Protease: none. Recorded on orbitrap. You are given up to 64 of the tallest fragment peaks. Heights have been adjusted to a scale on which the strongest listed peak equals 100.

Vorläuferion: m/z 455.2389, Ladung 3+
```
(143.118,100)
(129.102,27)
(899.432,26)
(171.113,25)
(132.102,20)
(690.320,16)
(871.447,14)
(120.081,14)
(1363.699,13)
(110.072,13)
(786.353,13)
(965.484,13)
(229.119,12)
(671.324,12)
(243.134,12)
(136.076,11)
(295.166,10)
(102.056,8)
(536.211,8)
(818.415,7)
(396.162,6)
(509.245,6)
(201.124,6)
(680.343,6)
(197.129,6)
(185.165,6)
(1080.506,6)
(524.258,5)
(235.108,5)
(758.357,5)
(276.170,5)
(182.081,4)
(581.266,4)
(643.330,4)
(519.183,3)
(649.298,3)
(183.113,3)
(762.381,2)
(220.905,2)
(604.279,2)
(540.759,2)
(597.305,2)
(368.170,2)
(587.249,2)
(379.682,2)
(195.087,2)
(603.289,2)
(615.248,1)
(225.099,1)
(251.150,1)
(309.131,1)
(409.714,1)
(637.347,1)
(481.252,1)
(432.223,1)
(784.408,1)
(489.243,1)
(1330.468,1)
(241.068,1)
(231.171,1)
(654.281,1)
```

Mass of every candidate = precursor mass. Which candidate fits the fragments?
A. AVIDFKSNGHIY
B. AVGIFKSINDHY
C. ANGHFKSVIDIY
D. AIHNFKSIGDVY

Which one? A, AVIDFKSNGHIY. Matched b and y fragment ions: 13 for A, 3 for B, 2 for C and 1 for D.

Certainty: secure
Fragment assignments:
| m/z | ion |
|---|---|
| 182.081 | y1 |
| 295.166 | y2 |
| 432.223 | y3 |
| 489.243 | y4 |
| 603.289 | y5 |
| 690.320 | y6 |
| 818.415 | y7 |
| 409.714 | y7 2+ |
| 965.484 | y8 |
| 1080.506 | y9 |
| 540.759 | y9 2+ |
| 597.305 | y10 2+ |
| 171.113 | b2 |
| 143.118 | a2 |
| 1363.699 | prec |
| 195.087 | int GH |
| 201.124 | int ID-CO |
| 229.119 | int ID |
| 251.150 | int HI |
| 276.170 | int FK |
| 309.131 | int NGH |
| 396.162 | int SNGH |
| 110.072 | immonium H |
| 120.081 | immonium F |
| 136.076 | immonium Y |